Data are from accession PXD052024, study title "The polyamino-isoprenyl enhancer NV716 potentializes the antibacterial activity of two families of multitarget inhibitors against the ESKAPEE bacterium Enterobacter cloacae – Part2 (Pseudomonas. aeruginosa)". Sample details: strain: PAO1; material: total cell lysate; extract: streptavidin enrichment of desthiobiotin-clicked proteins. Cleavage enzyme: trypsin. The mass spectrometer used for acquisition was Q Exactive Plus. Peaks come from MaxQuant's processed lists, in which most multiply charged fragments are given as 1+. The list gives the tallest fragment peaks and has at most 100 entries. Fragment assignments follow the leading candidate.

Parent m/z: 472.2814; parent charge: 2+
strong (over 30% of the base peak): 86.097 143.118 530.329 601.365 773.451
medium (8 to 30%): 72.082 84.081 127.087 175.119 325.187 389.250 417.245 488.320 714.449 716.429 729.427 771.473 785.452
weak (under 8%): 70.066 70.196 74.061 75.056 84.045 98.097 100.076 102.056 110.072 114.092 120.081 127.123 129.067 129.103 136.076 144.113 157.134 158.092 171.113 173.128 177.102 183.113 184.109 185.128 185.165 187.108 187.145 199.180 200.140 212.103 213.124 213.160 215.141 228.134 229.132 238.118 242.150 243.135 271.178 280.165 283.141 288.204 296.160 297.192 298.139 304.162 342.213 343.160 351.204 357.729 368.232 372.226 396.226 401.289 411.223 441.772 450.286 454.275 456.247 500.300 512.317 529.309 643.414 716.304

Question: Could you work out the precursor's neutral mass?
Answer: The neutral mass is 942.548 Da, from (m/z − 1.00728) × 2.

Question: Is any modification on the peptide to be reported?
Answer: Yes; carbamidomethylation on the N-terminus.

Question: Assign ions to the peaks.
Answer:
175.119,y1
288.204,y2
389.250,y3
488.320,y4
716.429,y6
773.451,y7
171.113,b1
228.134,b2
343.160,b3
456.247,b4
158.092,y1-NH3
271.178,y2-NH3
372.226,y3-NH3
143.118,a1
200.140,a2
185.165,internal LV-CO
187.145,internal TI-CO
213.160,internal LV
215.141,internal TI
72.082,immonium V
74.061,immonium T
86.097,immonium L/I

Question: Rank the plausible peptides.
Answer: (+57.02)-IGDLVTIR [85%]

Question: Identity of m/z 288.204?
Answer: m/z 288.204 is y2: the last 2 residues (IR), charge 1+.

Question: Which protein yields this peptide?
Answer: Small ribosomal subunit protein uS17 (rpsQ, Q9HWE4), residues 58 to 65.

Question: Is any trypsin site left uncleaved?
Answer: No.

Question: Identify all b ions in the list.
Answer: b1, b2, b3 and b4.